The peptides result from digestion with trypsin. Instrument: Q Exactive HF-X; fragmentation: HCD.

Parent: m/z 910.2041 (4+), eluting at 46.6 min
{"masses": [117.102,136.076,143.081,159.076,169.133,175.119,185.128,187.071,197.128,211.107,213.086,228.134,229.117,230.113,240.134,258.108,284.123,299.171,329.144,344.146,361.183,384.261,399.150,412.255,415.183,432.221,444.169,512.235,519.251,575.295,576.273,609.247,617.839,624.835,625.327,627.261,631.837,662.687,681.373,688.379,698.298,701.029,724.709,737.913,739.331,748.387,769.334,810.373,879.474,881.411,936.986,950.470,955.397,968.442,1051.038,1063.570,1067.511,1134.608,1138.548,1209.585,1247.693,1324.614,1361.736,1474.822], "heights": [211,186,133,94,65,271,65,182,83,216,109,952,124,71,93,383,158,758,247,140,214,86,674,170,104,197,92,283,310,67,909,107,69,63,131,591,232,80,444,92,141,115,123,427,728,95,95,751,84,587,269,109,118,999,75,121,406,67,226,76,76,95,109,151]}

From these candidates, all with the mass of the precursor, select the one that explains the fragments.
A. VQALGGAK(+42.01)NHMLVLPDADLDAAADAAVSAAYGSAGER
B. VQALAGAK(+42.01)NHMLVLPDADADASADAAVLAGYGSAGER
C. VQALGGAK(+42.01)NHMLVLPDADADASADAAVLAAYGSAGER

A, peptide VQALGGAK(+42.01)NHMLVLPDADLDAAADAAVSAAYGSAGER. b and y ions matched in the spectrum: 29 for A, 10 for B and 19 for C.

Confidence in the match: very strong, 99%
Labelled peaks: 136.08 (imm Y), 143.08 (int. AA), 159.08 (int. SA), 175.12 (y1), 185.13 (int. AL), 187.07 (int. DA), 211.11 (b2-NH3), 213.09 (int. PD), 228.13 (b2), 229.12 (int. DL), 230.11 (int. SAA), 258.11 (int. DAA), 284.12 (int. PDA), 299.17 (b3), 329.14 (int. DAAA), 344.15 (int. DLD), 361.18 (y3), 384.26 (a4), 399.15 (int. PDAD), 412.26 (b4), 415.18 (int. DADL), 432.22 (y4), 512.24 (int. PDADL), 519.25 (y5), 575.30 (b11^2), 576.27 (y6), 627.26 (int. PDADLD), 631.84 (b12^2), 662.69 (b19^3), 681.37 (b13^2), 701.03 (b20^3), 724.71 (b21^3), 737.91 (b14^2), 739.33 (y7), 748.39 (b22^3), 810.37 (y8), 879.47 (b17^2), 881.41 (y9), 936.99 (b18^2), 968.44 (y10), 1051.04 (b20^2), 1067.51 (y11), 1138.55 (y12), 1209.59 (y13), 1324.61 (y14), 1361.74 (b13), 1474.82 (b14)